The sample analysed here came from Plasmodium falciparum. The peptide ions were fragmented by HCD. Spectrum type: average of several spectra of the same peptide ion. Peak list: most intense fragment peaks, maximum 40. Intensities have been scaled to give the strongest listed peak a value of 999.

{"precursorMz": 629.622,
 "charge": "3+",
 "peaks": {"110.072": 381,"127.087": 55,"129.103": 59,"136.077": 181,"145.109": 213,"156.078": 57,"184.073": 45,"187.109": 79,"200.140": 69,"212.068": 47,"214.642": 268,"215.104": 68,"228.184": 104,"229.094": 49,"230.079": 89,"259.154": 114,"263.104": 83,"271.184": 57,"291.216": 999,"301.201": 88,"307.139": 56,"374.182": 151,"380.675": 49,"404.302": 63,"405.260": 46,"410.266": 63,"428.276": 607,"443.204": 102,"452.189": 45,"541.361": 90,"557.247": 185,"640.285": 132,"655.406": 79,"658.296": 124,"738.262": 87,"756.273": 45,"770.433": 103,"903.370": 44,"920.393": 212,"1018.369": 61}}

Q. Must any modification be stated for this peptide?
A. Yes. The peptide carries the following: an iTRAQ 4-plex tag on the N-terminus, phosphorylation on S3 and an iTRAQ 4-plex tag on K13.

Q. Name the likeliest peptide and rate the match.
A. (+144.10)-NDS(+79.97)NTFDVDNLHK(+144.10)
How sure: 98%

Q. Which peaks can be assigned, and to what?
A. y1 at 291.216 | y2 at 428.276 | y2 2+ at 214.642 | y3 at 541.361 | y3 2+ at 271.184 | y4 at 655.406 | y5 at 770.433 | b1 at 259.154 | b2 at 374.182 | b5 at 756.273 | b7 at 1018.369 | y2-H2O at 410.266 | b3-H3PO4 at 443.204 | b4-H3PO4 at 557.247 | b5-H3PO4 at 658.296 | b5-H2O at 738.262 | b7-H3PO4 at 920.393 | int. DV-CO at 187.109 | int. DV at 215.104 | int. DN at 230.079 | int. FD at 263.104 | imm. H at 110.072 | whole tag at 145.109

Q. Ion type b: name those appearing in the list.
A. b1, b2, b5 and b7.

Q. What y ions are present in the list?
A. y1, y2, y3, y4 and y5.

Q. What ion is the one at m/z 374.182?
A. m/z: 374.182 | Ion: b2 | Description: the first 2 residues (ND), charge 1+